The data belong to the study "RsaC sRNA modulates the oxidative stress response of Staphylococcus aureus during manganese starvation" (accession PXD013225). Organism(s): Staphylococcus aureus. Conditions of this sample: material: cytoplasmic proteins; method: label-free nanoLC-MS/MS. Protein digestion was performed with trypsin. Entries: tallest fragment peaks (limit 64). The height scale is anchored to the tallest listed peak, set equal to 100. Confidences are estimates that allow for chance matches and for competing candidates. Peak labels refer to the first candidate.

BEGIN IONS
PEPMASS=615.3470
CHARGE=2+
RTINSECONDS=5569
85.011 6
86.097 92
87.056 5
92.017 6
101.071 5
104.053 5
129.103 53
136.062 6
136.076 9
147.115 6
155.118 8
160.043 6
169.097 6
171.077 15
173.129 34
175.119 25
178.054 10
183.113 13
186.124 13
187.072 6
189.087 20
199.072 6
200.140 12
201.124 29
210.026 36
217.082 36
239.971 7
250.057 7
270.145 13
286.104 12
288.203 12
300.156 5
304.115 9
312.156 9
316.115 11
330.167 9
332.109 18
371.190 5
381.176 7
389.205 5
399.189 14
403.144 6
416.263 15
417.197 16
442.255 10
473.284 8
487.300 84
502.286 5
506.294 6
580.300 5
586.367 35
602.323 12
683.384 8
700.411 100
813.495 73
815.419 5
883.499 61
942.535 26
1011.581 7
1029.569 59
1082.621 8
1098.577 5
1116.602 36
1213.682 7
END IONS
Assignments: [(175.119, "y1"), (288.203, "y2"), (416.263, "y3"), (487.300, "y4"), (586.367, "y5"), (700.411, "y6"), (813.495, "y7"), (942.535, "y8"), (1029.569, "y9"), (1116.602, "y10"), (201.124, "b2"), (417.197, "b4"), (683.384, "y6-17"), (183.113, "b2-18"), (270.145, "b3-18"), (399.189, "b4-18"), (173.129, "a2"), (389.205, "a4"), (189.087, "int SE-28"), (199.072, "int SE-18"), (217.082, "int SE"), (286.104, "int SSE-18"), (304.115, "int SSE"), (312.156, "int SEL-18"), (330.167, "int SEL"), (86.097, "imm(L/I)"), (87.056, "imm(N)"), (101.071, "imm(Q)")]
Top candidate: LSSELNVAQLR [firm]
PTMs: none; Chemical formula: C52H92N16O18; Bond coverage: 10 of 10; Measured neutral mass: 1228.679 Da; Residues whose order the peaks leave open: none